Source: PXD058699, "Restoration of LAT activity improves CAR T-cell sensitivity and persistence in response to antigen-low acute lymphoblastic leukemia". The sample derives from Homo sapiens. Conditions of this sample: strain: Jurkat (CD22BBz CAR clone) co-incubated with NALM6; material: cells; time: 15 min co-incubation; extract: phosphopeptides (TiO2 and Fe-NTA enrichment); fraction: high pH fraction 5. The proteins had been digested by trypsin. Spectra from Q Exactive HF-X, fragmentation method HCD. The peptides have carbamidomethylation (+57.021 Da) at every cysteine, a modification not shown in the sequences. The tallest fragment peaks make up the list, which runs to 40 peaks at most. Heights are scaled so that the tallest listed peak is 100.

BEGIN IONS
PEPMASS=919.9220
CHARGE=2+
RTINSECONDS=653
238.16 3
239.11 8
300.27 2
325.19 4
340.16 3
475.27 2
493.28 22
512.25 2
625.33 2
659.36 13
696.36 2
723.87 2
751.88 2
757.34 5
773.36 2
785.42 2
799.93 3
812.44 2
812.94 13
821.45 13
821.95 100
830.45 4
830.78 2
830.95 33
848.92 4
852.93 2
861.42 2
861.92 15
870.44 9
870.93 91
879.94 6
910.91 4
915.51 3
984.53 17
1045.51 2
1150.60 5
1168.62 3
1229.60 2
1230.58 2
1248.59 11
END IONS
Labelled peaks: 238.16 is y2 +GR[Label:13C(6)] | 325.19 is y3 +S | 493.28 is y5 +PA | 757.34 is y7 +PS[Phospho] | 239.11 is b2 +TH | 340.16 is b3 +T | 512.25 is b5 +TA | 625.33 is b6 +L | 696.36 is b7 +A | 915.51 is b9 +GR[Label:13C(6)] | 475.27 is y5-H2O | 659.36 is y7-H3PO4 | 751.88 is y15-H3PO4++ | 984.53 is b10-H3PO4 | 1248.59 is b12-H3PO4 | 870.93 is precursor-H3PO4++ | 910.91 is precursor-H2O++
ID: THTTALAGR[Label:13C(6)]S[Phospho]PS[Phospho]PASGR[Label:13C(6)] [0.98]
Mods: a heavy SILAC label on R9, phosphorylation on S10, phosphorylation on S12 and a heavy SILAC label on R17 | Theoretical neutral mass: 1837.8276 Da | Mass error: +1.0 ppm | Bond coverage: 10 of 16 | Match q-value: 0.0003 | From protein: Serine/arginine repetitive matrix protein 2 (SRRM2, Q9UQ35) | Protein positions: 286-302 | Measured neutral mass: 1837.829 Da